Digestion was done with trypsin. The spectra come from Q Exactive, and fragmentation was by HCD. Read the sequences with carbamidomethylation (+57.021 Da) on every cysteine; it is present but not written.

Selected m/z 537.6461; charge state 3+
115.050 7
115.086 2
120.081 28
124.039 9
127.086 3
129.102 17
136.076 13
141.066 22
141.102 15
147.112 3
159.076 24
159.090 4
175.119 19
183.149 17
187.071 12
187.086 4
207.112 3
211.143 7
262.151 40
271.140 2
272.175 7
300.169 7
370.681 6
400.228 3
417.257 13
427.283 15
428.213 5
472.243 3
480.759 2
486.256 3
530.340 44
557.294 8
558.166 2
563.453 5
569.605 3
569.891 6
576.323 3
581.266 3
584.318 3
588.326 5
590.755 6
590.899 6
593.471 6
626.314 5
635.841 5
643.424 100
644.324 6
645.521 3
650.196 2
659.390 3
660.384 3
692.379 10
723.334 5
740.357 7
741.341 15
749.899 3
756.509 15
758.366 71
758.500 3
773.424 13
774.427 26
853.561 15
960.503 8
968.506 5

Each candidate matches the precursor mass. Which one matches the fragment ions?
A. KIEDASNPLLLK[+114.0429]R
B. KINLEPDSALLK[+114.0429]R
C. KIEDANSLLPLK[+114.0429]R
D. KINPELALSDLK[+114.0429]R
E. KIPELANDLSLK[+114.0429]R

Option A: KIEDASNPLLLK[+114.0429]R. The matched b and y ions number 13 for A, 5 for B, 8 for C, 3 for D and 3 for E.

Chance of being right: 0.99
Peaks accounted for:
141.066 → AS-H2O internal
159.076 → AS internal
175.119 → y1+
183.149 → PL-CO internal
187.071 → DA internal
211.143 → PL internal
370.681 → b7-H2O++
400.228 → y2-NH3+
417.257 → y2+
427.283 → y6++
428.213 → b8++
486.256 → b4+
530.340 → y3+
557.294 → b5+
626.314 → b6-H2O+
643.424 → y4+
644.324 → b6+
740.357 → b7-H2O+
741.341 → b7-NH3+
756.509 → y5+
758.366 → b7+
853.561 → y6+
968.506 → b9+